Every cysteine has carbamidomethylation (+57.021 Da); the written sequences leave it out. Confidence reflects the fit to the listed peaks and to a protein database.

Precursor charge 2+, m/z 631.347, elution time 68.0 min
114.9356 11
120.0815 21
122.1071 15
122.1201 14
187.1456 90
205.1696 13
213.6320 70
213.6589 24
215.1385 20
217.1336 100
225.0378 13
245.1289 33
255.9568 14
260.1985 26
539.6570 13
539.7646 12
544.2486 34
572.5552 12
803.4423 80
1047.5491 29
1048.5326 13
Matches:
#1 TLPFPMLSDIK 90%
Elemental formula: C59H96N12O16S
Bond coverage: 3 of 10
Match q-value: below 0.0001
Source protein: Alkyl hydroperoxide reductase C (ahpC, P9WQB7)
Protein positions: 105-115
Species: Mycobacterium tuberculosis
Observed mass: 1260.679 Da
Peak identities:
114.9356 11 unknown
120.0815 21 imm F
122.1071 15 unknown
122.1201 14 unknown
187.1456 90 a_2
205.1696 13 unknown
213.6320 70 unknown
213.6589 24 unknown
215.1385 20 b_2
217.1336 100 int. PF-CO
225.0378 13 unknown
245.1289 33 int. PF
255.9568 14 unknown
260.1985 26 y_2
539.6570 13 unknown
539.7646 12 unknown
544.2486 34 unknown
572.5552 12 unknown
803.4423 80 y_7
1047.5491 29 y_9
1048.5326 13 unknown

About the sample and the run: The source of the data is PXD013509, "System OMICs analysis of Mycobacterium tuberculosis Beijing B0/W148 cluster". The material is from Mycobacterium tuberculosis. The sample: material: cells; medium: Middlebrook 7H9 with OADC; extract: whole-cell lysate, in-gel trypsin digest. Protease: trypsin. Spectra were acquired on Q Exactive.